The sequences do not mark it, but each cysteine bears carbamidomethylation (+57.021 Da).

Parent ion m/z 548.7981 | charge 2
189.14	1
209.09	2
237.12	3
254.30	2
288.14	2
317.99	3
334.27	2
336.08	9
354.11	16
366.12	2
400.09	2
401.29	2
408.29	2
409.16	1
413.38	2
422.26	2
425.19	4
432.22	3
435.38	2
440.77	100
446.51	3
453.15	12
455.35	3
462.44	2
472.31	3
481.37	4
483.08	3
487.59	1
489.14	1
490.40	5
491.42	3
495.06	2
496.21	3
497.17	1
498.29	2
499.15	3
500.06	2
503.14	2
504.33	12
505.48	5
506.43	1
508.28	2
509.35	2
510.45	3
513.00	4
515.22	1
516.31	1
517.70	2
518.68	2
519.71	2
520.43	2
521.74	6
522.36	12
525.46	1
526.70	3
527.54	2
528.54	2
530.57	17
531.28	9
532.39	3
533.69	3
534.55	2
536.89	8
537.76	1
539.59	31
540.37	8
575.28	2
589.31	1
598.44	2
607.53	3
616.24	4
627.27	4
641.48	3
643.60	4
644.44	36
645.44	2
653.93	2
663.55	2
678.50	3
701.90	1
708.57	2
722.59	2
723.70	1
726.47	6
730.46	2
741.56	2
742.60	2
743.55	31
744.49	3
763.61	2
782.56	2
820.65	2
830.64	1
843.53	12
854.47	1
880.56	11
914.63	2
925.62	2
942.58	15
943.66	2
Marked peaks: 481.37 y4 | 644.44 y5 | 743.55 y6 | 880.56 y7 | 440.77 y7^2 | 354.11 b3 | 453.15 b4 | 616.24 b5 | 730.46 b6 | 843.53 b7 | 942.58 b8 | 237.12 y2-NH3 | 726.47 y6-NH3 | 336.08 b3-H2O | 435.38 b4-H2O | 925.62 b8-NH3 | 539.59 prec-H2O^2 | 645.44 y5 M+1 | 744.49 y6 M+1 | 943.66 b8 M+1
Peptide: SEHVYNLVK[Label:13C(6)15N(2)]
Assignment confidence: firm
Next best: none
Molecular formula: C43[13C]6H77N11[15N]2O15
Precursor mass error: +1.1 ppm
Intensity explained: 56%
Bonds covered: 7 of 8
Source protein: NADPH-dependent oxidoreductase (NWMN_0373, A0A0H3KED1)
Organism: Staphylococcus aureus

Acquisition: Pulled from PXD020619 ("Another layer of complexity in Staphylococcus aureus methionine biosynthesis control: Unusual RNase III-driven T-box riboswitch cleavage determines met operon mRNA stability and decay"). Sampled organism(s): Staphylococcus aureus subsp. aureus str. Newman. Digest: trypsin. Fragmentation: CID. Fragment tolerance: 0.5 m/z.